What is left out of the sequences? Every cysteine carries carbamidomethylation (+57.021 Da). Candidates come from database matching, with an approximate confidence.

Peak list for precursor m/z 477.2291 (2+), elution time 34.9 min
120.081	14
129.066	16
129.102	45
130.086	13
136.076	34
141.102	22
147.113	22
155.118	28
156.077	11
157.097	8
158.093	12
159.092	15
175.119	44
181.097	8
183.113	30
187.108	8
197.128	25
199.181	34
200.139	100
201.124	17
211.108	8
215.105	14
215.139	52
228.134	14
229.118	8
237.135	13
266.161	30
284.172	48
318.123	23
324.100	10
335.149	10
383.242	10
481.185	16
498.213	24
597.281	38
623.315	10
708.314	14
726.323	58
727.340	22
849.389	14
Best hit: NIEVYCR
How sure: 0.99
Modifications: only the fixed ones; Molecular formula: C40H64N12O13S; Monoisotopic mass: 952.4437 Da; Mass error: -0.0 ppm; Matched intensity: 46%; Bond coverage: 5 of 6; Protein match: Outer membrane protein beta-barrel domain-containing protein (TDE_2567, Q73K24); Protein positions: 119-125; Measured neutral mass: 952.444 Da
Labelled peaks:
  136.076 imm(Y)
  158.093 y1-NH3
  175.119 y1
  200.139 a2
  201.124 int(EV-CO)
  211.108 b2-NH3
  228.134 b2
  229.118 int(EV)
  318.123 y2-NH3
  324.100 int(YC)
  335.149 y2
  481.185 y3-NH3
  498.213 y3
  597.281 y4
  708.314 y5-H2O
  726.323 y5

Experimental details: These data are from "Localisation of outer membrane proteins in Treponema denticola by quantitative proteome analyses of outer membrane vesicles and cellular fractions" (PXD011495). The sample was prepared from Treponema denticola ATCC 35405. Conditions of this sample: strain: ATCC 35405. Digest: trypsin. The instrument was Q Exactive.